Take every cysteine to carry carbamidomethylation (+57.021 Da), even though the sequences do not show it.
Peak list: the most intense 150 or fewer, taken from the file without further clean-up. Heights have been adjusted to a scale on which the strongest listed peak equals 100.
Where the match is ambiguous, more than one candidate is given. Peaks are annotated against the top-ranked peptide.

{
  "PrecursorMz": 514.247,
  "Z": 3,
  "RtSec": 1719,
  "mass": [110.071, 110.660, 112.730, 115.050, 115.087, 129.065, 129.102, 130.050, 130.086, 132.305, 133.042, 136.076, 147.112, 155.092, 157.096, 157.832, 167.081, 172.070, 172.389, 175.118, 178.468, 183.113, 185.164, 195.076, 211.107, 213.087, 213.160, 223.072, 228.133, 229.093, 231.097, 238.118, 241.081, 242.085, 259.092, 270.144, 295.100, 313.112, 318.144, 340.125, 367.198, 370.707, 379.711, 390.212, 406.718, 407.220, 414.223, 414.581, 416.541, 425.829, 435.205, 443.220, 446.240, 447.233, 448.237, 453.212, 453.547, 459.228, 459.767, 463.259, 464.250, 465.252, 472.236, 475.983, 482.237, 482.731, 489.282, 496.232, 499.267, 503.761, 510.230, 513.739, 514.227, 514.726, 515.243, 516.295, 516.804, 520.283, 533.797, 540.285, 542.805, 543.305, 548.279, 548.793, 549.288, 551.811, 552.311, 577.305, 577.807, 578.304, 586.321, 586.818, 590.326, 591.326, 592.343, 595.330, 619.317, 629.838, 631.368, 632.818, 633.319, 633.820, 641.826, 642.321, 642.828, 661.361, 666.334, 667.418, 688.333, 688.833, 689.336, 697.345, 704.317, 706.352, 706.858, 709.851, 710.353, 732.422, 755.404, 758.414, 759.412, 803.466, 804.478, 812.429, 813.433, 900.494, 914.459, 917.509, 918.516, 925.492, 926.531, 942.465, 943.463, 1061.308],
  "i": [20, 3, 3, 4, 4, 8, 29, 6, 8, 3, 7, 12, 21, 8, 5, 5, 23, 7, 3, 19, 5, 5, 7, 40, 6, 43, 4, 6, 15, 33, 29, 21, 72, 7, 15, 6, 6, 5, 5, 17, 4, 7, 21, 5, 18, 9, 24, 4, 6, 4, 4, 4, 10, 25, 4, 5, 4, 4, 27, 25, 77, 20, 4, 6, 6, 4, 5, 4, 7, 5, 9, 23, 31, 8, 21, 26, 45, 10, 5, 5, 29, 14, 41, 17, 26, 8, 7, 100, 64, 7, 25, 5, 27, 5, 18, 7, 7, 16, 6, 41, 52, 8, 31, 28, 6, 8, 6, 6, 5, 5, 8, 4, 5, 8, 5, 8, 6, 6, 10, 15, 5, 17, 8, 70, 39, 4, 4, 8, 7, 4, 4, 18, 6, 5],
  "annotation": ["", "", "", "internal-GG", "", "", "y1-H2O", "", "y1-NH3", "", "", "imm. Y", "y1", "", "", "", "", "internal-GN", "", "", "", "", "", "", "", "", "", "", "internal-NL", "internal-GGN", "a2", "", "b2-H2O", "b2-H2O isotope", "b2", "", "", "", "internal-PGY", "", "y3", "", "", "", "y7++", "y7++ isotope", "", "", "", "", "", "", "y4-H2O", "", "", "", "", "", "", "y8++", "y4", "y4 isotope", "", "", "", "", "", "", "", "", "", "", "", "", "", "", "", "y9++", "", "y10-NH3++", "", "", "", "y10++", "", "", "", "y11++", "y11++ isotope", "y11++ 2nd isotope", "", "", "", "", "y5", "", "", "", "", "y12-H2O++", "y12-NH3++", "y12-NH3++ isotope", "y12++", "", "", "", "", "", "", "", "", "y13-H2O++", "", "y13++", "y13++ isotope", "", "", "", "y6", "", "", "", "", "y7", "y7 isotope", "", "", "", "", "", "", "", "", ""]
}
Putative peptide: EEEGGNLGYKPGYK
Certainty: firm
Formula: C68H101N17O24
Monoisotopic mass: 1539.7205 Da
Share of listed intensity explained: 46%
Bond coverage: 12 of 13
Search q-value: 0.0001
Taxon: Synechocystis sp.
Observed mass: 1539.719 Da
Probable co-eluting peptide: RVLGQLHGGPSSCSATGTNR [z=4] - y1 175.118, y3 390.212, y4 447.233, y5 548.279, y6 619.317, b7 804.478

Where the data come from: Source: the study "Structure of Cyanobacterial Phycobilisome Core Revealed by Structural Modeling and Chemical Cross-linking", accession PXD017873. The sample was prepared from Synechocystis sp. PCC 6803 substr. GT-S. Digested with trypsin. Instrument of acquisition: Q Exactive HF.